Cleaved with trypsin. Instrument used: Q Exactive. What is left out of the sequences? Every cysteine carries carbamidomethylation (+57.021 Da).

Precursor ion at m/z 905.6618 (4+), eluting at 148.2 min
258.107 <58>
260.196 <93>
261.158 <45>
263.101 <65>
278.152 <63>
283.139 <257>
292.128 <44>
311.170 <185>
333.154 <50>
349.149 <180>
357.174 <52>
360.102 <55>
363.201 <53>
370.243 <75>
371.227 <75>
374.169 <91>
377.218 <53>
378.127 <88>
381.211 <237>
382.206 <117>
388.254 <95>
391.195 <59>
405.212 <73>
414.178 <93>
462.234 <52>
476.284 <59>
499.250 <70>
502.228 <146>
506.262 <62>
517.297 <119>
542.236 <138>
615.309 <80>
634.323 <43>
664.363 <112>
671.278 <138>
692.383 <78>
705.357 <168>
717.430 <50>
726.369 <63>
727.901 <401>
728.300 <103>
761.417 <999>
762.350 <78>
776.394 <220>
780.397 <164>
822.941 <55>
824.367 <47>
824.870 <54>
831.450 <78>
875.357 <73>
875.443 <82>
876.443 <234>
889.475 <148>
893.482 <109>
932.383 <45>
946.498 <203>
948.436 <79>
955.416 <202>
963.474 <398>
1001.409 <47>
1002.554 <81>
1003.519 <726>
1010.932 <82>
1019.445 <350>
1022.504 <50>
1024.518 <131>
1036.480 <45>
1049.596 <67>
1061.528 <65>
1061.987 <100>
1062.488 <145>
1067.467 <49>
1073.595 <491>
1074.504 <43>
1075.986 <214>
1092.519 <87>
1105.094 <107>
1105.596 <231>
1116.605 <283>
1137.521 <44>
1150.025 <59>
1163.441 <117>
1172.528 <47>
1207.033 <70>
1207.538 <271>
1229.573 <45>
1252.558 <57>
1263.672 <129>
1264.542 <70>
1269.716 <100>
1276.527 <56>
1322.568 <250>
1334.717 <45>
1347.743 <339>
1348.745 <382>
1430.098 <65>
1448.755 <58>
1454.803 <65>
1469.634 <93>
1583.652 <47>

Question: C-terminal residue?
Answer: Lysine [K].

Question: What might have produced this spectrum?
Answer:
* PGQMQEGFGCAITNRFDQLFDDESDPFEQLK (confidence 99%)

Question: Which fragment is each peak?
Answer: 258.107 -> internal-QE; 260.196 -> y(2); 261.158 -> internal-LF; 263.101 -> internal-FD; 283.139 -> b(3); 357.174 -> internal-DQL; 360.102 -> internal-DDE; 370.243 -> y(3)-H2O; 371.227 -> y(3)-NH3; 374.169 -> internal-PFE; 378.127 -> internal-FDD; 381.211 -> y(6)^2; 388.254 -> y(3); 414.178 -> b(4); 502.228 -> internal-PFEQ; 517.297 -> y(4); 542.236 -> b(5); 615.309 -> internal-PFEQL; 664.363 -> y(5); 671.278 -> b(6); 728.300 -> b(7); 761.417 -> y(6); 824.367 -> b(15)^2; 824.870 -> b(15)^2 M+1; 876.443 -> y(7); 932.383 -> b(9); 955.416 -> b(17)^2; 963.474 -> y(8); 1010.932 -> b(18)-NH3^2; 1019.445 -> b(18)^2; 1067.467 -> b(19)-NH3^2; 1074.504 -> y(9)-H2O; 1075.986 -> b(19)^2; 1092.519 -> y(9); 1172.528 -> y(19)^2; 1207.033 -> b(21)^2; 1207.538 -> y(10); 1264.542 -> b(22)^2; 1276.527 -> b(12); 1322.568 -> y(11); 1430.098 -> b(25)^2; 1469.634 -> y(12)

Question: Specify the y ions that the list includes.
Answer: y2, y3, y4, y5, y6, y7, y8, y9, y10, y11, y12 and y19.

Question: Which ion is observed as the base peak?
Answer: What appears at m/z 761.417 is y(6), namely the last 6 residues (PFEQLK), charge 1+.

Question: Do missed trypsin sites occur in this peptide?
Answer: 1 skipped, after R15.